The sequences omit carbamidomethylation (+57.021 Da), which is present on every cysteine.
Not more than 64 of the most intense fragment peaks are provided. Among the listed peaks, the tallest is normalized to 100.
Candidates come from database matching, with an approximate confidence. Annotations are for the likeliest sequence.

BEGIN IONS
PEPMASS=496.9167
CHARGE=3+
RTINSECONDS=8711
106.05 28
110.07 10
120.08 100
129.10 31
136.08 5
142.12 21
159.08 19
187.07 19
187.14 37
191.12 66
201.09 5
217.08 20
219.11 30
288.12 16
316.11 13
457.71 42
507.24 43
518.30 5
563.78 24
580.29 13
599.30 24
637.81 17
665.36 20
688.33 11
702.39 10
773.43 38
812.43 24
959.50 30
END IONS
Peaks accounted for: y4 at 518.30, y5 +F at 665.36, y6 +F at 812.43, y7 +F at 959.50, y9^2 +AE at 580.29, y10^2 +D at 637.81, y11^2 +T at 688.33, y1-18 at 129.10, a2 at 187.14, int TDA at 288.12, int DAE at 316.11, imm F at 120.08
Top candidate: LTDAEFFFKQDK (almost certain)
Modifications: none | Formula: C70H101N15O21 | Calculated mass: 1487.7296 Da | Error: -0.9 ppm | Bond coverage: 7 of 11 | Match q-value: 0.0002 | Protein: Glycine--tRNA ligase beta subunit (glyS, Q88RR9)

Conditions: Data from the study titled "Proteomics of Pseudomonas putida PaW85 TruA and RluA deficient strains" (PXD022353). Biological source: Pseudomonas putida KT2440. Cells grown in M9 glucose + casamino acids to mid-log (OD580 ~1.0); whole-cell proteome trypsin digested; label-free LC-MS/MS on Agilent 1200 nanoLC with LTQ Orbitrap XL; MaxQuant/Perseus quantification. The sample: strain: PaW85 (KT2440 isogenic); material: whole cells; genotype: rluA deletion; medium: M9 glucose + casamino acids; time: mid-log phase. Protease used: trypsin. Recorded on LTQ Orbitrap XL.